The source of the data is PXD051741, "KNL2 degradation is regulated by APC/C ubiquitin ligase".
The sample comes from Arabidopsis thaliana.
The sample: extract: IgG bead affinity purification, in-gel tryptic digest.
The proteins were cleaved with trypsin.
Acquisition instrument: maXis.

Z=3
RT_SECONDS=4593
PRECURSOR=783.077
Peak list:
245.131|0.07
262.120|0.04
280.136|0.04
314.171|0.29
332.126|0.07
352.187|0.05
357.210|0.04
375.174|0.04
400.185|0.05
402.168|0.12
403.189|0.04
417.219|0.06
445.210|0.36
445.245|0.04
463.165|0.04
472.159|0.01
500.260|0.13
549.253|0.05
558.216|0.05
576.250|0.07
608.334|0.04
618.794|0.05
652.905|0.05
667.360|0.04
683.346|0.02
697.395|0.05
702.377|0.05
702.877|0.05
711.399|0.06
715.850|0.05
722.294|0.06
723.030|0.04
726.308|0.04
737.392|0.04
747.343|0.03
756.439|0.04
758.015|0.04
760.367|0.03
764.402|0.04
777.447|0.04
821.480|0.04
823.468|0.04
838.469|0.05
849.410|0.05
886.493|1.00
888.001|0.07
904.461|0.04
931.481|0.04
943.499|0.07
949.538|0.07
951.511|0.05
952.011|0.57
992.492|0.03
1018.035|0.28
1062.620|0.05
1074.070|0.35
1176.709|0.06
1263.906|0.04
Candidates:
1) AELMMPYAQHLLQFVELVSK	fairly confident, 90%
Modifications: none | Calculated mass: 2346.2116 Da | Matched intensity: 56% | Backbone bonds with an ion: 8 of 19 | Measured neutral mass: 2346.209 Da | Residues the ladder does not order: A1-E2, P6-Y7, A8-L11, F14-K20
Annotated peaks: y7 (821.480), y8 (949.538), y9 (1062.620), y13(2+) (756.439), y15(2+) (886.493), y16(2+) (952.011), y18(2+) (1074.070), b3 (314.171), b4 (445.210), b5 (576.250), y16-NH3(2+) (943.499), a4 (417.219), int. LM (245.131)